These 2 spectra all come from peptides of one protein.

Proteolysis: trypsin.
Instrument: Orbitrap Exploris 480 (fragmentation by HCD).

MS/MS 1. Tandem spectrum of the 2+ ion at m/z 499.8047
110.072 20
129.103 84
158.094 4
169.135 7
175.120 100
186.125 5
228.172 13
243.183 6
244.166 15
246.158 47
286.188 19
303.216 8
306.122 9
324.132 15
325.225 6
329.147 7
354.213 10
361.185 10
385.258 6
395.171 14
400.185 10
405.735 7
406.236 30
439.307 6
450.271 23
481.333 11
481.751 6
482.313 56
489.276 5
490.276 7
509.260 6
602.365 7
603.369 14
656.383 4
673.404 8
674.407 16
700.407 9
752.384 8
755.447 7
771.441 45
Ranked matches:
#1 VKAEQAKPK (firm, 98%)
Peak identities:
129.10  y1-H2O
228.17  b2
244.17  y2
450.27  y8^2+
700.41  y6
755.45  b7
771.44  y7

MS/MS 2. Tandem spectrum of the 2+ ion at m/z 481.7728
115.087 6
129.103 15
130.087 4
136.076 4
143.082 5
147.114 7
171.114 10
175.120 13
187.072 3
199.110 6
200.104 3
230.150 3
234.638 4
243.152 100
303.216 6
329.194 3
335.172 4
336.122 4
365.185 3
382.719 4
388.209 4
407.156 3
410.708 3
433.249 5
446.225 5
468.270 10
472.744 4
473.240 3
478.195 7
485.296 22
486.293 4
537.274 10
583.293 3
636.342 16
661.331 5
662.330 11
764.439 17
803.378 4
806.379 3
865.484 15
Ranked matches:
#1 PTKVTASMK (firm, 99%)
Peak identities:
129.10  y1-H2O
130.09  y1-NH3
147.11  y1
171.11  a2
199.11  b2
365.19  y3
382.72  y7^2+
433.25  y8^2+
537.27  y5
636.34  y6
764.44  y7
865.48  y8

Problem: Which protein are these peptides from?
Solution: Hsp20/alpha crystallin family protein (C3Y92_06050, A0A4P6HJQ2, Solidesulfovibrio carbinolicus).

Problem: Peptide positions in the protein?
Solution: PTKVTASMK (120-128), VKAEQAKPK (137-145).

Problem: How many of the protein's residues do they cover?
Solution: Covered residues: 18/152 (12%).